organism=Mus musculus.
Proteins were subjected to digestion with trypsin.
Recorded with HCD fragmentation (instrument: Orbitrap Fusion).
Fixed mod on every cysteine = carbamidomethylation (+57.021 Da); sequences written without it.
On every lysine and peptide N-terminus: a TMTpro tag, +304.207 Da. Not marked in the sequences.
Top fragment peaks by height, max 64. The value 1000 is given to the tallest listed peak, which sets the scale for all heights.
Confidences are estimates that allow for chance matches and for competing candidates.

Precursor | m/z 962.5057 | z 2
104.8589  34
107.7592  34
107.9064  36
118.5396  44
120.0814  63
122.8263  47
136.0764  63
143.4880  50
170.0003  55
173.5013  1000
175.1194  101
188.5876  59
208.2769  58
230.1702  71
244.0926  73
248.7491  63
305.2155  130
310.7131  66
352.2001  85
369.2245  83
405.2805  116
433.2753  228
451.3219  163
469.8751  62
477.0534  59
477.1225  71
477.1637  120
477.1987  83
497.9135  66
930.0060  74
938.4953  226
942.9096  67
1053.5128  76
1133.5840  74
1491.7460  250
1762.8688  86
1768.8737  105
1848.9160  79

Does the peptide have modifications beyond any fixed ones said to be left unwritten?
Negative.

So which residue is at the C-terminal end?
Arginine (R)

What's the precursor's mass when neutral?
From (m/z − 1.00728) × 2 we get 1922.997 Da.

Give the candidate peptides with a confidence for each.
QPNVQDFQFFPPR (confidence 0.99)

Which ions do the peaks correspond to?
y12 1491.75 | b1 433.28 | y7 938.50 | intact tag 305.22 | a1 405.28 | y1 175.12 | y3-NH3 352.20 | y3 369.22 | y8 1053.51 | b7 1133.58 | F immonium 120.08

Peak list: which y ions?
y1, y3, y7, y8 and y12.

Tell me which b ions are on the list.
b1 and b7.

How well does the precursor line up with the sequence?
The m/z calculates to 962.5055, so the error is +0.2 ppm.

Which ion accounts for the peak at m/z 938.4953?
The signal at m/z 938.4953 is annotated y7: the last 7 residues (FQFFPPR), charge 1+.